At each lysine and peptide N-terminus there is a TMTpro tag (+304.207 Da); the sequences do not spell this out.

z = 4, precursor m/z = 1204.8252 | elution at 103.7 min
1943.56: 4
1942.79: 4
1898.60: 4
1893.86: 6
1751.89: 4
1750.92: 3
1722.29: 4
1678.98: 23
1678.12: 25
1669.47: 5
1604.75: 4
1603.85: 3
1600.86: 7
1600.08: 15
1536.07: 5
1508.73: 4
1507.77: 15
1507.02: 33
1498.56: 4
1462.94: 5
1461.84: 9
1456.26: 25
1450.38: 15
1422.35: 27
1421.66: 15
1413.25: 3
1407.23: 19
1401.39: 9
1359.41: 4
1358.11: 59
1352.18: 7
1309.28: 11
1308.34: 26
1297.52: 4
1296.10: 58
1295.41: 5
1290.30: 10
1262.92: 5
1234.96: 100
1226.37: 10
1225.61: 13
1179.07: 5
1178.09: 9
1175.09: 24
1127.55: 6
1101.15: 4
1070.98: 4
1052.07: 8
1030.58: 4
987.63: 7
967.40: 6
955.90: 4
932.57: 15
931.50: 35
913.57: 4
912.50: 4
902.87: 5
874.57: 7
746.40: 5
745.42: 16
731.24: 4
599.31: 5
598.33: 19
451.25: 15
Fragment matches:
| m/z | ion |
|---|---|
| 451.25 | y1+ |
| 598.33 | y2+ |
| 745.42 | y3+ |
| 874.57 | y4+ |
| 931.50 | y5+ |
| 1030.58 | y6+ |
| 1461.84 | y10+ |
| 987.63 | y16++ |
| 1101.15 | y18++ |
| 1175.09 | y19++ |
| 1507.77 | b11+ |
| 912.50 | b14++ |
| 955.90 | b15++ |
| 1127.55 | b18++ |
| 1178.09 | b19++ |
| 1234.96 | b20++ |
| 1308.34 | b21++ |
| 1358.11 | b22++ |
| 1421.66 | b23++ |
| 1450.38 | b24++ |
| 1507.02 | b25++ |
| 1600.08 | b27++ |
| 1678.12 | b29++ |
| 1942.79 | b34++ |
| 913.57 | y5-H2O+ |
| 1225.61 | b20-H2O++ |
| 599.31 | y2+ M+1 |
| 746.40 | y3+ M+1 |
| 932.57 | y5+ M+1 |
| 1462.94 | y10+ M+1 |
| 1508.73 | b11+ M+1 |
ID: DYGPRPDADSESDNSDNNTIFVQGLGEGVSTDQVGEFFK isolated at M+1, 0.75 or DYGPRPDADSESDNSDNNTIFVQ(deam)GLGEGVSTDQVGEFFK, 0.05 or none of these, 0.20
Deamidation and a 13C precursor both add about 1 Da.
Neutral mass: 4815.272 Da (M+1 peak)

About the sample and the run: In terms of species, the sample is from Mus musculus. Experimental condition: strain: E14 embryonic stem cells, DPY30-mAID; material: cells; extract: immunoprecipitate; mixed conditions: vehicle (DMSO) 0 h and auxin 8 h; anti-RNA polymerase II and IgG control pull-downs. Digestion was done with trypsin. The measurements used Orbitrap Fusion Lumos as the mass spectrometer and CID for fragmentation. Fragments were measured at unit resolution, so match them within 0.5 m/z.